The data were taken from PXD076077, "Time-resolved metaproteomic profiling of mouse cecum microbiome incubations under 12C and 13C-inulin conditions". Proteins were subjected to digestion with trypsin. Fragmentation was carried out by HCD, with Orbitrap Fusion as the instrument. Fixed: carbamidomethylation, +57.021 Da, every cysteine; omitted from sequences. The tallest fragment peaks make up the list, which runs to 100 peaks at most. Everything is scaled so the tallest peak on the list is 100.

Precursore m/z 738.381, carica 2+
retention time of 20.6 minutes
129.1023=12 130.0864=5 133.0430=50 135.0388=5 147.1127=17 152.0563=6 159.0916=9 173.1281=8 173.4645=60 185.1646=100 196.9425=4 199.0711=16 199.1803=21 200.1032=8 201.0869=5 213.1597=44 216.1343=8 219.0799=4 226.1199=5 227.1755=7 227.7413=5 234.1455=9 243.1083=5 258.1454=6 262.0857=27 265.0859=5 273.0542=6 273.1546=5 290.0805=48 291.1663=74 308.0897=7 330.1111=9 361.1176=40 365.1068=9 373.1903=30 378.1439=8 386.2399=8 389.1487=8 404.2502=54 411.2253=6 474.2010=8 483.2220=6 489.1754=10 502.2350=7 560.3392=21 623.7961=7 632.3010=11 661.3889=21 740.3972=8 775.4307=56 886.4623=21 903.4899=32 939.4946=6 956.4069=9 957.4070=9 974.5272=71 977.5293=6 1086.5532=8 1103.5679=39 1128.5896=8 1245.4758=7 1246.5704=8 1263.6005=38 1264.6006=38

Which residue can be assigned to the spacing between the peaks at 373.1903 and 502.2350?
The difference is 129.0447, which corresponds to glutamate (E), residue mass 129.0426.

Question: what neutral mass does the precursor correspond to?
The calculation (m/z − 1.00728) × 2 returns 1474.747 Da.

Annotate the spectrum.
a2 (185.1646), y3 (291.1663), y10 (974.5272), y8 (775.4307), y4 (404.2502), immonium C(cam) (133.0430), internal-CE (290.0805), b2 (213.1597), internal-CEA (361.1176), y11 (1103.5679), y12 isotope (1264.6006), y12 (1263.6005), y9 (903.4899), b3 (373.1903), internal-CE-CO (262.0857), y9-NH3 (886.4623), y7 (661.3889), y6 (560.3392), y1 (147.1127), y1-H2O (129.1023), y12++ (632.3010), internal-CEAQ (489.1754), b9-NH3 isotope (957.4070), y2 (234.1455), b9-NH3 (956.4069), y2-H2O (216.1343), y4-H2O (386.2399), internal-VCE (389.1487), internal-AQ (200.1032), y12-NH3 (1246.5704), b4 (502.2350), y12-NH3++ (623.7961), internal-TGV (258.1454), internal-QN (243.1083), y3-H2O (273.1546), internal-EA (201.0869), y1-NH3 (130.0864)

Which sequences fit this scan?
LVCEAQNTGVIGSK 99%